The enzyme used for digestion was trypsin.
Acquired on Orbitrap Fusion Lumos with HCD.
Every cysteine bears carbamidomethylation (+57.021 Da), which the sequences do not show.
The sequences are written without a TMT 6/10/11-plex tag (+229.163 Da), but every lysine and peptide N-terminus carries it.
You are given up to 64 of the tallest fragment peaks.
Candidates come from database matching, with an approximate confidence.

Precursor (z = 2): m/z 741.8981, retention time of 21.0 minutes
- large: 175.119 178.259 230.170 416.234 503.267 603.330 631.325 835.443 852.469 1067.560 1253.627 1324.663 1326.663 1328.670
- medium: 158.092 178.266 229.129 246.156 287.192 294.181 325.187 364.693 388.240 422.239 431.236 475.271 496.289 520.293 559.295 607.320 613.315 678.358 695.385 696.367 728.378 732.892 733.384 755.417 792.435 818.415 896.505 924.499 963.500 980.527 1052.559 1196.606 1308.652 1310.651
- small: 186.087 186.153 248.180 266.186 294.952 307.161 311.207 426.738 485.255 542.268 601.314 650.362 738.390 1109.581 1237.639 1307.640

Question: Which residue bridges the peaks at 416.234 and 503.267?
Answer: Delta = 87.033; match: serine (S) (residue mass 87.032).

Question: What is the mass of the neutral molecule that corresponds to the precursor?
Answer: The calculation (m/z − 1.00728) × 2 returns 1481.782 Da.

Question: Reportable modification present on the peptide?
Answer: No, there is none to report.

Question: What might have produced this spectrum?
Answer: GESQPPVQGQAR
ID confidence: 99%
Not ruled out: none found

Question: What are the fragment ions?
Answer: y1-NH3+ at 158.09 | y1+ at 175.12 | internal-QG at 186.09 | y2-NH3+ at 229.13 | cleaved tag at 230.17 | y2+ at 246.16 | b1+ at 287.19 | internal-PPV at 294.18 | internal-PVQ at 325.19 | a2+ at 388.24 | b2+ at 416.23 | internal-QPPV at 422.24 | y8++ at 426.74 | y4+ at 431.24 | a3+ at 475.27 | b3-H2O+ at 485.26 | b3+ at 503.27 | y5-NH3+ at 542.27 | y5+ at 559.30 | a4+ at 603.33 | internal-PPVQGQ at 607.32 | b4-H2O+ at 613.32 | b4+ at 631.33 | b5+ at 728.38 | precursor-H2O++ at 732.89 | precursor-NH3++ at 733.38 | y7-NH3+ at 738.39 | y7+ at 755.42 | y8-NH3+ at 835.44 | y8+ at 852.47 | a7+ at 896.51 | b7+ at 924.50 | y9-NH3+ at 963.50 | y9+ at 980.53 | b8+ at 1052.56 | y10+ at 1067.56 | b9+ at 1109.58 | y11+ at 1196.61 | b10+ at 1237.64